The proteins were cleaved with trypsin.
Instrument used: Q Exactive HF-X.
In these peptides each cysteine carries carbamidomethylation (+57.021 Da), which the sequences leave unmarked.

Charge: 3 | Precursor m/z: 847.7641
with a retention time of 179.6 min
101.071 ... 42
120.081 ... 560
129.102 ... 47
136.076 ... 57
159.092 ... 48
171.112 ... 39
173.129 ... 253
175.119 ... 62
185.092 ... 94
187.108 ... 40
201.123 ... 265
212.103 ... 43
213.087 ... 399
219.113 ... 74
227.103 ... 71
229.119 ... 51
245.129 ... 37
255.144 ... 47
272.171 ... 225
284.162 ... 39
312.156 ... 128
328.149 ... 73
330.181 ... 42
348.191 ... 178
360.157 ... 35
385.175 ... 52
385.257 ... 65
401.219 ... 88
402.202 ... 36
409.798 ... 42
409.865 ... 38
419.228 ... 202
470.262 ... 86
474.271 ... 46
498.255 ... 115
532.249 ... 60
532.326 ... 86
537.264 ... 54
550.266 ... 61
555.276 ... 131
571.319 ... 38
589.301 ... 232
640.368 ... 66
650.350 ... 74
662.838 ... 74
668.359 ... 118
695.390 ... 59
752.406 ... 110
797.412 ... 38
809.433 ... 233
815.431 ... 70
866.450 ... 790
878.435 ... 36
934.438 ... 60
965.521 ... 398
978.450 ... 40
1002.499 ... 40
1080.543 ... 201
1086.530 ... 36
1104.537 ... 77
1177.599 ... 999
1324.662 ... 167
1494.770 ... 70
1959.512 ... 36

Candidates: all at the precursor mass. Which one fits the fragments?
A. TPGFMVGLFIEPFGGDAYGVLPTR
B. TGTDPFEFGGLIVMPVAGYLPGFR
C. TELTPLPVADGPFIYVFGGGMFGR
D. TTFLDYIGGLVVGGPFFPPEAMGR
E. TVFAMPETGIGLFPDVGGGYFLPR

Candidate E. Number of matched b and y ions: 1 for A, 3 for B, 2 for C, 1 for D and 21 for E.

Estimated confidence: confident, 99%
Ion assignments: {"y11": 1177.60, "y8": 866.45, "immonium F": 120.08, "int. PD": 213.09, "y9": 965.52, "b2": 201.12, "a2": 173.13, "y7": 809.43, "y11^2": 589.30, "y2": 272.17, "b4": 419.23, "y10": 1080.54, "b3": 348.19, "y12": 1324.66, "int. PETGIG": 555.28, "int. PDV": 312.16, "int. PETGI": 498.26, "y6": 752.41, "int. PD-CO": 185.09, "b4-H2O": 401.22, "y4": 532.33, "b11": 1104.54, "int. FA": 219.11, "y12^2": 662.84, "int. PET": 328.15, "int. PE": 227.10, "y14": 1494.77, "y3": 385.26, "y1": 175.12, "b5": 550.27, "b9": 934.44, "b5-H2O": 532.25, "y5": 695.39, "immonium Y": 136.08, "y2-NH3": 255.14, "b3-H2O": 330.18, "int. GI": 171.11, "int. FP": 245.13, "b11-H2O": 1086.53, "int. FPD": 360.16}